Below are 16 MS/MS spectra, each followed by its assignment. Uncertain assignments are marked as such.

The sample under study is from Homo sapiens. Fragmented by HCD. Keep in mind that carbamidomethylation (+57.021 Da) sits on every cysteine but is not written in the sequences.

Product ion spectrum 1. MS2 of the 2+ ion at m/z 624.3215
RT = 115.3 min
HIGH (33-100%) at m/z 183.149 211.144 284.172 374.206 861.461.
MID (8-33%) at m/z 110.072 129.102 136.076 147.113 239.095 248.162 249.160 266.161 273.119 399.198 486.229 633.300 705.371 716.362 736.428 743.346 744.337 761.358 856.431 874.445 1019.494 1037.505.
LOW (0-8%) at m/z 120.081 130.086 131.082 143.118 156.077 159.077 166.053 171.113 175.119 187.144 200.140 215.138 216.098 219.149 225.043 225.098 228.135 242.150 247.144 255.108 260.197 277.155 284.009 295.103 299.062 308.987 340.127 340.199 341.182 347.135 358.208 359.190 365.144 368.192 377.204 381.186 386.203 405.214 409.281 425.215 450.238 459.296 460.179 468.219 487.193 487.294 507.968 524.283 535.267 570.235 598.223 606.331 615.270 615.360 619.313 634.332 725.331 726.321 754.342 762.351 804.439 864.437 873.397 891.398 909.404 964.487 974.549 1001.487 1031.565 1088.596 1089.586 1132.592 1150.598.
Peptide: PIYIQFSN(deam)HK (confidence 0.90)
Monoisotopic mass: 1246.6346 Da
Organism: Homo sapiens
Observed mass: 1246.628 Da
Fragment annotation: immonium H at 110.07, immonium F at 120.08, y1-H2O at 129.10, y1-NH3 at 130.09, immonium Y at 136.08, y1 at 147.11, a2 at 183.15, b2 at 211.14, internal-IQ at 242.15, internal-IY-CO at 249.16, y2-H2O at 266.16, internal-IY at 277.16, y2 at 284.17, internal-SN(deam)H at 340.13, b3 at 374.21, y6 2+ at 381.19, y3 at 399.20, internal-YIQ at 405.21, a4 at 459.30, y4-H2O at 468.22, y4 at 486.23, internal-FSN(deam)H at 487.19, b4 at 487.29, b5 at 615.36, y5 at 633.30, y6-H2O at 743.35, y6-NH3 at 744.34, y6 at 761.36, y7-H2O at 856.43, y7 at 874.45, b8 at 964.49, y8-H2O at 1019.49, y8 at 1037.51, y9-H2O at 1132.59, y9 at 1150.60

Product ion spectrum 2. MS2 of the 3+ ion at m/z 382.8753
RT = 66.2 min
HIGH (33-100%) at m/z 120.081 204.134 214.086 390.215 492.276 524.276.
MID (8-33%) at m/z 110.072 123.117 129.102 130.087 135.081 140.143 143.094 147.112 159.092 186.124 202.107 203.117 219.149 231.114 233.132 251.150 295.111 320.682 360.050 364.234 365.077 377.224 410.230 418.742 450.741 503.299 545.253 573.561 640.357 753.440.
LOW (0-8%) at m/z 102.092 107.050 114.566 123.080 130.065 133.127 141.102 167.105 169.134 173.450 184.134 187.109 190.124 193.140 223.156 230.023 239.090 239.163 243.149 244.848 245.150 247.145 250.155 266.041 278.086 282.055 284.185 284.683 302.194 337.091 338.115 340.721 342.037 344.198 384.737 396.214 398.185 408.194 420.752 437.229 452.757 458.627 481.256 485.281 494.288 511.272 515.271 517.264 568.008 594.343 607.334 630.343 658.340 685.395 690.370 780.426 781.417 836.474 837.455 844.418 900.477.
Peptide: VFM(ox)LHIWGK (confidence 0.99)
Monoisotopic mass: 1145.6056 Da
Organism: Homo sapiens
Observed mass: 1145.604 Da
Fragment annotation: immonium H at 110.07, immonium F at 120.08, y1-H2O at 129.10, y1-NH3 at 130.09, y1 at 147.11, immonium W at 159.09, y2-H2O at 186.12, y2-NH3 at 187.11, y2 at 204.13, a2 at 219.15, internal-LH-CO at 223.16, b2 at 247.15, internal-LH at 251.15, internal-FM(ox) at 295.11, y5 2+ at 320.68, internal-LHI at 364.23, y6 2+ at 377.22, y3 at 390.22, internal-M(ox)LH at 398.19, internal-FM(ox)L at 408.19, y7-CH4SO 2+ at 418.74, internal-HIW at 437.23, y7 2+ at 450.74, y8-CH4SO 2+ at 492.28, y4 at 503.30, internal-M(ox)LHI at 511.27, y8 2+ at 524.28, internal-FM(ox)LH at 545.25, y5 at 640.36, y6 at 753.44, y7-CH4SO at 836.47, y7 at 900.48

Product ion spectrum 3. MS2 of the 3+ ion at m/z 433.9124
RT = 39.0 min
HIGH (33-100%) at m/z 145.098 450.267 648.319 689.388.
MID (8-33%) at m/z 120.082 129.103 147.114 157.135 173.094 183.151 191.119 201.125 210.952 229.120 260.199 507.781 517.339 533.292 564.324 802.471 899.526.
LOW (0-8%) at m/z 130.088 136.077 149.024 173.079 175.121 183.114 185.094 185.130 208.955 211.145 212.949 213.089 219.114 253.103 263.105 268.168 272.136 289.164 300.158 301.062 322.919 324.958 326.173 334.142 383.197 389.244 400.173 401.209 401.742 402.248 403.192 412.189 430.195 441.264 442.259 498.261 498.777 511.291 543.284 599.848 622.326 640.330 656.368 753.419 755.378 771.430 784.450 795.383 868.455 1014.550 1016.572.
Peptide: TALDPLGDKEIK (confidence 0.99)
Monoisotopic mass: 1298.7082 Da
Organism: Homo sapiens
Observed mass: 1298.715 Da
Fragment annotation: y1-H2O at 129.10, y1-NH3 at 130.09, a2 at 145.10, y1 at 147.11, internal-AL-CO at 157.14, b2 at 173.09, internal-PL-CO at 183.15, internal-DP-CO at 185.09, internal-AL at 185.13, internal-LD-CO at 201.13, internal-PL at 211.15, internal-DP at 213.09, internal-LD at 229.12, y2 at 260.20, b3-H2O at 268.17, internal-ALD at 300.16, internal-LDP at 326.17, b4-H2O at 383.20, y3 at 389.24, b4 at 401.21, y7 2+ at 401.74, internal-GDKE at 430.20, y8-H2O 2+ at 441.26, y8 2+ at 450.27, b5 at 498.26, y9-H2O 2+ at 498.78, y9 2+ at 507.78, internal-PLGDK at 511.29, y4 at 517.34, y10 2+ at 564.32, y11 2+ at 599.85, y6 at 689.39, y7 at 802.47, y8 at 899.53, y9 at 1014.55

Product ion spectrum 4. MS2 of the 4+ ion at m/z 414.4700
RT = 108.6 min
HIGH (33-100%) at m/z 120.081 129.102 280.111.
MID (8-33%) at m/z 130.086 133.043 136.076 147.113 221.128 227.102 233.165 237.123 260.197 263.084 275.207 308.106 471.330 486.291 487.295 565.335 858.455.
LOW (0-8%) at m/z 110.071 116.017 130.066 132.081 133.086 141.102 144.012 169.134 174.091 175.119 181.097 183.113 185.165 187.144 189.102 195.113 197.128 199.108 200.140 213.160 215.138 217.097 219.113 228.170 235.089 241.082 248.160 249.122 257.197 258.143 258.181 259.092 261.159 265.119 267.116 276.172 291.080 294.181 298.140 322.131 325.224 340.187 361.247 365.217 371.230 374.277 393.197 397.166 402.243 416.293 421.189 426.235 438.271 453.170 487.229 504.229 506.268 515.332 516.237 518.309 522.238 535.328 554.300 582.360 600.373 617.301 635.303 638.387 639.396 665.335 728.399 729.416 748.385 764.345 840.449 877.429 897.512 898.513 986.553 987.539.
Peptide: CFITFKEEEPVKK (confidence 0.99)
Monoisotopic mass: 1653.8436 Da
Organism: Homo sapiens
Observed mass: 1653.851 Da
Fragment annotation: immonium F at 120.08, y1-H2O at 129.10, y1-NH3 at 130.09, a1 at 133.04, y1 at 147.11, y2-H2O at 257.20, y2-NH3 at 258.18, y2 at 275.21, a2 at 280.11, b2 at 308.11, internal-PVK at 325.22, y3 at 374.28, a3 at 393.20, b3 at 421.19, y4 at 471.33, b4-H2O at 504.23, b4 at 522.24, y5-H2O at 582.36, y5 at 600.37, y6 at 729.42, y7-H2O at 840.45, y7 at 858.46, y8 at 986.55

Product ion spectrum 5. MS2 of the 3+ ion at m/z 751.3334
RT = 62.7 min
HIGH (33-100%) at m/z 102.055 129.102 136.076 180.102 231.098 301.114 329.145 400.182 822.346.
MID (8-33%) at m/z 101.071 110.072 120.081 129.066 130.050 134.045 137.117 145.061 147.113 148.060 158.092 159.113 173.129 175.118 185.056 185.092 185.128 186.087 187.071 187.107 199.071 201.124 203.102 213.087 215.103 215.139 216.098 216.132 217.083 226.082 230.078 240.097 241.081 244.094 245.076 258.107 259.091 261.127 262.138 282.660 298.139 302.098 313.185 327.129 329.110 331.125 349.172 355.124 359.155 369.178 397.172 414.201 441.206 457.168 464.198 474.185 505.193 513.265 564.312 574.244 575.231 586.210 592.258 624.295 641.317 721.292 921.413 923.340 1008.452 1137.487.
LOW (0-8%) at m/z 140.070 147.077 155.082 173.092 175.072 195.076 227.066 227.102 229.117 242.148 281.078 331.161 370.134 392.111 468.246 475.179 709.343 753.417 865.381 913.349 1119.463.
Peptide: VDNALQSGN(deam)SQESVTEQDSKD (confidence 0.55); else VDNALQSGNSQ(deam)ESVTEQDSKD (confidence 0.25); else VDNALQSGNSQESVTEQDSKD isolated at M+1 (confidence 0.10); else VDNALQ(deam)SGNSQESVTEQDSKD (confidence 0.05)
Observed mass: 2250.978 Da
Fragment annotation, assuming the first: immonium Q at 101.07, immonium E at 102.06, y1 at 134.05, a2 at 187.11, b2 at 215.10, y2 at 262.14, internal-DNA at 301.11, internal-ALQ at 313.19, b3 at 329.15, internal-N(deam)SQ at 331.13, y3-H2O at 331.16, y3 at 349.17, internal-TEQ at 359.16, b4 at 400.18, internal-DNAL at 414.20, y4 at 464.20, internal-TEQD at 474.19, b5 at 513.27, y5-H2O at 574.24, y5-NH3 at 575.23, y5 at 592.26, b6-NH3 at 624.30, b6 at 641.32, y6 at 721.29, y7 at 822.35, y8 at 921.41, y9 at 1008.45, y10-H2O at 1119.46, y10 at 1137.49

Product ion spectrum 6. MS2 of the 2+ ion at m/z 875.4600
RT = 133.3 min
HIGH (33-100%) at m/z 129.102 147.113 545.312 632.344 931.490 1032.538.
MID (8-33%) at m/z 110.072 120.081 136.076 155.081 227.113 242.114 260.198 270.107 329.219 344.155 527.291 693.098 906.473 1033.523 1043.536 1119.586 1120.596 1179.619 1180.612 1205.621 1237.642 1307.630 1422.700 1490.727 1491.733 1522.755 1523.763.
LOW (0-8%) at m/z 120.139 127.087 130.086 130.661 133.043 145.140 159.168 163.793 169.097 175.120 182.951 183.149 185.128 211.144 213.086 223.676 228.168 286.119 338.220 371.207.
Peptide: KVTNGAFTGEISPGMIK (confidence 0.99)
Monoisotopic mass: 1748.9131 Da
Organism: Homo sapiens
Observed mass: 1748.905 Da
Fragment annotation: immonium F at 120.08, internal-PG-CO at 127.09, y1-H2O at 129.10, y1-NH3 at 130.09, y1 at 147.11, internal-PG at 155.08, b2-NH3 at 211.14, b2 at 228.17, internal-SPG at 242.11, y2 at 260.20, internal-PGM at 286.12, b3 at 329.22, internal-TNGA at 344.16, y5 at 545.31, y6 at 632.34, y9 at 931.49, y10 at 1032.54, y11 at 1179.62, y11 isotope at 1180.61, b12 at 1205.62, b15 at 1490.73, b15 isotope at 1491.73, y15 at 1522.76, y15 isotope at 1523.76

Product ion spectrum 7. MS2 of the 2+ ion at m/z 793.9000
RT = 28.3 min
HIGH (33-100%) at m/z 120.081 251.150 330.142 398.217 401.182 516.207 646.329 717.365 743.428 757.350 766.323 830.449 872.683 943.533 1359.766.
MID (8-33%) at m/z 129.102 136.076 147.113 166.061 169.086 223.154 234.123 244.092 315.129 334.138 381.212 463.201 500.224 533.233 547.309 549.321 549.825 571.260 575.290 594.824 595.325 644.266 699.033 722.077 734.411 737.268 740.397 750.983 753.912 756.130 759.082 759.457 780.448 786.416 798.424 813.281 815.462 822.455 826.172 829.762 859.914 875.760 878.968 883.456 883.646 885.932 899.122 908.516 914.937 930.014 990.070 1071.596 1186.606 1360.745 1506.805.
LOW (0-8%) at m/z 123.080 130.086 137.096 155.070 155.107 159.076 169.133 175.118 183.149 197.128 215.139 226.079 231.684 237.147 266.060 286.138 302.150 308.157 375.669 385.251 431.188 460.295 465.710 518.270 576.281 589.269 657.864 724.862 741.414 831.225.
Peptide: (pyro)-QAFADQLIAAGHYAK (confidence 0.99)
Monoisotopic mass: 1585.7889 Da
Organism: Homo sapiens
Observed mass: 1585.785 Da
Fragment annotation: immonium F at 120.08, y1-H2O at 129.10, y1-NH3 at 130.09, immonium Y at 136.08, y1 at 147.11, a3 at 302.15, internal-ADQ at 315.13, b3 at 330.14, internal-FAD at 334.14, y3 at 381.21, b4 at 401.18, b5 at 516.21, y4 at 518.27, y5 at 575.29, b6 at 644.27, y6 at 646.33, y7 at 717.37, b7 at 757.35, y8 at 830.45, y9 at 943.53, y10 at 1071.60

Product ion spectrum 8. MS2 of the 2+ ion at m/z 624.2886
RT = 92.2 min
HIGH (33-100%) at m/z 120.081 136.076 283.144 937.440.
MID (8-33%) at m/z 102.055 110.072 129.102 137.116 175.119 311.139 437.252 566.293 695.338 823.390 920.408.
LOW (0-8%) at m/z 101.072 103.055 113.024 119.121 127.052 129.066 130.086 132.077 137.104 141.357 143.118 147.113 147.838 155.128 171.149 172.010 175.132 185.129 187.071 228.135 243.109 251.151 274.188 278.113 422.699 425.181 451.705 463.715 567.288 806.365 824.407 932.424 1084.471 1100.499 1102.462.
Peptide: FYNQEEYVR (confidence 0.99)
Monoisotopic mass: 1246.5619 Da
Observed mass: 1246.563 Da
Fragment annotation: immonium Q at 101.07, immonium E at 102.06, immonium F at 120.08, immonium Y at 136.08, y1 at 175.12, internal-NQ at 243.11, y2 at 274.19, internal-YN at 278.11, a2 at 283.14, b2 at 311.14, b3 at 425.18, y3 at 437.25, y4 at 566.29, y5 at 695.34, y6-NH3 at 806.37, y6 at 823.39, y7-NH3 at 920.41, y7 at 937.44, y8 at 1100.50

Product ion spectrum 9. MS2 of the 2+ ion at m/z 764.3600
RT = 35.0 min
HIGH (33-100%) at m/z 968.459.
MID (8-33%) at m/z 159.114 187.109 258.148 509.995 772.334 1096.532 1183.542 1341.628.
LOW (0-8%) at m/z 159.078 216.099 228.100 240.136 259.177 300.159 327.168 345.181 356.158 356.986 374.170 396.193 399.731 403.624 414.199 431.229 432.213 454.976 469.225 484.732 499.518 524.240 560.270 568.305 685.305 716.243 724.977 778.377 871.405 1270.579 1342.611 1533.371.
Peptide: SVASSQPVSSEMYR (confidence 0.99)
Monoisotopic mass: 1526.7035 Da
Organism: Homo sapiens
Observed mass: 1526.705 Da
Fragment annotation: internal-AS at 159.08, a2 at 159.11, b2 at 187.11, internal-SQ at 216.10, b3-H2O at 240.14, b3 at 258.15, b4-H2O at 327.17, b4 at 345.18, internal-ASSQ at 374.17, b5-H2O at 414.20, b5 at 432.21, y3 at 469.23, y8 2+ at 484.73, b6 at 560.27, y5 at 685.31, y6 at 772.33, y7 at 871.41, y8 at 968.46, y9 at 1096.53, y10 at 1183.54, y11 at 1270.58, y12 at 1341.63

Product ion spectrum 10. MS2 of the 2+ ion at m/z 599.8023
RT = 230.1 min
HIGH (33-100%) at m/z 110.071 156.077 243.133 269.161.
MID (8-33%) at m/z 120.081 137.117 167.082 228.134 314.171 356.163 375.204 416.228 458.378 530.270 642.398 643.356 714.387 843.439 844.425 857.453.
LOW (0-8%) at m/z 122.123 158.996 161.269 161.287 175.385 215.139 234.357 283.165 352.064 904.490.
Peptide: (pyro)-QMLEALNFLH (confidence 0.99)
Monoisotopic mass: 1197.5852 Da
Organism: Homo sapiens
Observed mass: 1197.590 Da
Fragment annotation: immonium H at 110.07, immonium F at 120.08, y1 at 156.08, internal-LE-CO at 215.14, internal-LN at 228.13, internal-LE at 243.13, y2 at 269.16, internal-LEA at 314.17, b3 at 356.16, internal-LNF at 375.20, y3 at 416.23, y4 at 530.27, y5 at 643.36, y6 at 714.39, y7 at 843.44

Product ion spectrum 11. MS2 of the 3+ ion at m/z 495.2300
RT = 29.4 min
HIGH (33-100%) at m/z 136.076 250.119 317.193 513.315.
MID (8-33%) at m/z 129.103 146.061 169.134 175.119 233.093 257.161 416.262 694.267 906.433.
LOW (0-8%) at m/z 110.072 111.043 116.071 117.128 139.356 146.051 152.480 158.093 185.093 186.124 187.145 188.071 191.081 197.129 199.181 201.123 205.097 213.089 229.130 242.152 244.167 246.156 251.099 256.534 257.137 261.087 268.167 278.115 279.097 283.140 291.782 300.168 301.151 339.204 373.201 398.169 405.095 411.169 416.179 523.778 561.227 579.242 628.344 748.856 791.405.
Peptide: NYDGKDYDPVAAR (confidence 0.90)
Monoisotopic mass: 1482.6739 Da
Organism: Homo sapiens
Observed mass: 1482.668 Da
Fragment annotation: immonium Y at 136.08, y1-NH3 at 158.09, internal-PV-CO at 169.13, y1 at 175.12, internal-DP-CO at 185.09, internal-GK at 186.12, internal-PV at 197.13, internal-DP at 213.09, y2-NH3 at 229.13, internal-VAA at 242.15, y2 at 246.16, a2 at 250.12, y5 2+ at 257.16, b2-NH3 at 261.09, internal-PVA at 268.17, b2 at 278.12, internal-YD at 279.10, y3-NH3 at 300.17, internal-DGK at 301.15, y3 at 317.19, internal-PVAA at 339.20, internal-DGKD at 416.18, y4 at 416.26, y5 at 513.32, b5-NH3 at 561.23, y6 at 628.34, y7 at 791.41, y8 at 906.43

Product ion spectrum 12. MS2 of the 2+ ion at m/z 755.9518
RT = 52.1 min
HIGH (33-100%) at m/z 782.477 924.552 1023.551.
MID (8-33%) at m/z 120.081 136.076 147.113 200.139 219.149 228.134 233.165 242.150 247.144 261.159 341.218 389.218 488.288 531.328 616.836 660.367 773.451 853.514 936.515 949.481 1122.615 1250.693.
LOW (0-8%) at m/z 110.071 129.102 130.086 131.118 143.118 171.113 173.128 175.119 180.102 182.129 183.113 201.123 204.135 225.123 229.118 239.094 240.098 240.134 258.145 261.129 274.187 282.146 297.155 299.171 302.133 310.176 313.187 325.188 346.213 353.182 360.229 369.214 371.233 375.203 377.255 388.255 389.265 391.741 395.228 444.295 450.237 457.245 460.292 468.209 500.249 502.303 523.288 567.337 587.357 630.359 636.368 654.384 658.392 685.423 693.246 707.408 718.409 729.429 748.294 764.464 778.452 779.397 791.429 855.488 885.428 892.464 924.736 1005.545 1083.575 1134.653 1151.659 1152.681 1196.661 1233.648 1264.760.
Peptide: FVLQVAAPPSIQIK (confidence 0.99)
Monoisotopic mass: 1509.8919 Da
Organism: Homo sapiens
Observed mass: 1509.889 Da
Fragment annotation: immonium F at 120.08, y1-H2O at 129.10, y1-NH3 at 130.09, y1 at 147.11, a2 at 219.15, internal-AAP at 240.13, internal-VAA at 242.15, b2 at 247.14, internal-PPS at 282.15, internal-QVA at 299.17, internal-VLQ at 341.22, internal-APPS at 353.18, b3 at 360.23, y3 at 388.26, y7 2+ at 391.74, internal-PPSI at 395.23, a4 at 460.29, b4 at 488.29, internal-PPSIQ at 523.29, y11-H2O 2+ at 567.34, b5 at 587.36, internal-PPSIQI at 636.37, b6 at 658.39, y6 at 685.42, b7 at 729.43, y7-H2O at 764.46, y7 at 782.48, y8 at 853.51, y9 at 924.55, y11-NH3 at 1134.65, y12 at 1264.76

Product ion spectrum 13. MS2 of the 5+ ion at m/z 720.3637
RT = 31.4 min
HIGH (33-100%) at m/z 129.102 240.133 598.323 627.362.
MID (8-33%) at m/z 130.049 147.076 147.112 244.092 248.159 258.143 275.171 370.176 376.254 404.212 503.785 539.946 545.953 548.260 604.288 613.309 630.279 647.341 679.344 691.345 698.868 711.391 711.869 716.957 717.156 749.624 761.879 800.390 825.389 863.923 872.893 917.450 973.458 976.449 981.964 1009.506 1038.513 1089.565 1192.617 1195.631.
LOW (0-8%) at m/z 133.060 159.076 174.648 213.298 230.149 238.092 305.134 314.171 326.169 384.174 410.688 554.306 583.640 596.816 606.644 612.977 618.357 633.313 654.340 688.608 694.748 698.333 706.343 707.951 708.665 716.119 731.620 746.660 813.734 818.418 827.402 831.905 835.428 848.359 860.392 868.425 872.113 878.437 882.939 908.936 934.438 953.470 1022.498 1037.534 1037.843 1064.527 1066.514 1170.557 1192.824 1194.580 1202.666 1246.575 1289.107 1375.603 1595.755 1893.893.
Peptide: AGSGKNDHAEKVAEKLEALSVKEETKEDAEEKQ (confidence 0.99)
Monoisotopic mass: 3596.7806 Da
Organism: Homo sapiens
Observed mass: 3596.782 Da
Fragment annotation: y1-NH3 at 130.05, y1 at 147.08, y2-NH3 at 258.14, y2 at 275.17, internal-LEA at 314.17, b8 2+ at 384.17, y3 at 404.21, b9-H2O 2+ at 410.69, b16 3+ at 545.95, b11 2+ at 548.26, y5 at 604.29, b7 at 630.28, b13 2+ at 633.31, b20 3+ at 679.34, y31 5+ at 694.75, prec-NH3 5+ at 716.96, prec-NH3 5+ isotope at 717.16, b15 2+ at 761.88, b16 2+ at 818.42, y14 2+ at 825.39, y7 at 848.36, b17 2+ at 882.94, y16-NH3 2+ at 908.94, y16 2+ at 917.45, y17-NH3 2+ at 973.46, y8 at 976.45, y17 2+ at 981.96, b20-H2O 2+ at 1009.51, b29 3+ at 1022.50, y18 2+ at 1038.51, y28 3+ at 1066.51, b12 at 1194.58

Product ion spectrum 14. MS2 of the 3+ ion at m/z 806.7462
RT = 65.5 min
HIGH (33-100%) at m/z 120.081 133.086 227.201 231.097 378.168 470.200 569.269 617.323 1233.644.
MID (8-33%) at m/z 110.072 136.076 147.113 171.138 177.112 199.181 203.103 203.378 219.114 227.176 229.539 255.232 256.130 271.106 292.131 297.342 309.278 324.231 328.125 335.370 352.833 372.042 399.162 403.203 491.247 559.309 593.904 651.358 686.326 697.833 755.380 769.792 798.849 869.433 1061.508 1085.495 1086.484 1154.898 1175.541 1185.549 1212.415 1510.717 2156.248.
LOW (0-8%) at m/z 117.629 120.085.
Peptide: TEFLPLLSVSFVSENSVVAAGHD (confidence 0.90)
Monoisotopic mass: 2417.2115 Da
Organism: Homo sapiens
Observed mass: 2417.217 Da
Fragment annotation: immonium H at 110.07, immonium F at 120.08, a2 at 203.10, b2 at 231.10, y2 at 271.11, internal-LPL at 324.23, y3 at 328.13, b3 at 378.17, y4 at 399.16, y5 at 470.20, b4 at 491.25, y6 at 569.27, y8 at 755.38, y11 at 1085.50

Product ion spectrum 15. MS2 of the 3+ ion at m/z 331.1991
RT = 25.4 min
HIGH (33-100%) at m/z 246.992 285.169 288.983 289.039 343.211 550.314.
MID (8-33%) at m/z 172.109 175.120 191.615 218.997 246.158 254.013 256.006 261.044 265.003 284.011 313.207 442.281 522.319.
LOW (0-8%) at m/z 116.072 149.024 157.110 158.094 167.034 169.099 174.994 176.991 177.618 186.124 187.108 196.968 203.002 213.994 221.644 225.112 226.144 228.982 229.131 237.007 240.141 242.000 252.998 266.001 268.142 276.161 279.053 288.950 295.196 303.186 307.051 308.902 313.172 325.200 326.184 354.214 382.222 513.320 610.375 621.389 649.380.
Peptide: RQPPAVPAR (confidence 0.99)
Monoisotopic mass: 990.5723 Da
Organism: Homo sapiens
Observed mass: 990.575 Da
Fragment annotation: y1-H2O at 157.11, y1-NH3 at 158.09, internal-PA at 169.10, y3 2+ at 172.11, y1 at 175.12, b3 2+ at 191.62, y4 2+ at 221.64, y2-NH3 at 229.13, b4 2+ at 240.14, y2 at 246.16, b2-NH3 at 268.14, b2 at 285.17, prec-H2O 3+ at 325.20, y3-NH3 at 326.18, y3 at 343.21, y7 2+ at 354.21, b3 at 382.22, y4 at 442.28, y5 at 513.32, a5 at 522.32, b5 at 550.31, y6 at 610.38, a6 at 621.39, b6 at 649.38

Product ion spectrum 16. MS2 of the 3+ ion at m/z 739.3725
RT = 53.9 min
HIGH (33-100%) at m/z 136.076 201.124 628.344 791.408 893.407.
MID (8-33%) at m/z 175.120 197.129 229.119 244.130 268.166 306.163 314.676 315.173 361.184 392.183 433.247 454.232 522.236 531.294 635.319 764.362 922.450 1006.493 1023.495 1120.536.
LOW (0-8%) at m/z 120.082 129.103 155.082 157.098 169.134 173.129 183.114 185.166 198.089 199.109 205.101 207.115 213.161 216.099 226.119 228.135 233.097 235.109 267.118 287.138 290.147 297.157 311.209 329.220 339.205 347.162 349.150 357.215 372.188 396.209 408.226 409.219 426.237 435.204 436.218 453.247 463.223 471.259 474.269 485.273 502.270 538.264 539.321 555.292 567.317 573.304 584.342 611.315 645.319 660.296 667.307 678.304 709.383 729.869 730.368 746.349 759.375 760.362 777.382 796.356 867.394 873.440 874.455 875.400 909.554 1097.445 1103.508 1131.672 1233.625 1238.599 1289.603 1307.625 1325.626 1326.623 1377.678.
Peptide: (carb)-LPASLTGGVGSLNLEELSEMR (confidence 0.90)
Monoisotopic mass: 2215.1154 Da
Organism: Homo sapiens
Observed mass: 2215.096 Da
Fragment annotation: a1 at 129.10, b1 at 157.10, y1 at 175.12, internal-TGG-H2O at 198.09, internal-TGG at 216.10, internal-VGS-H2O at 226.12, internal-VGS at 244.13, y2 at 306.16, internal-VGSL at 357.22, internal-GSLN at 372.19, y3 at 435.20, y4 at 522.24, y5 at 635.32, y13-H2O 2+ at 729.87, y13-NH3 2+ at 730.37, y6-H2O at 746.35, y6 at 764.36, y7-H2O at 875.40, y7 at 893.41, y8 at 1006.49, y9-NH3 at 1103.51, y9 at 1120.54, y10 at 1233.63, y12 at 1377.68
Probable second peptide in the scan: DLYANTVLSGGTTMYPGIADR, charge 3, m/z 739.03; its peaks: b2 at 229.12, y2 at 290.15, y3 at 361.18, b3 at 392.18, b4 at 463.22, y4 at 474.27, y5 at 531.29, y6 at 628.34, b7 at 777.38, y7 at 791.41, y8 at 922.45, y9 at 1023.50, y13 at 1325.63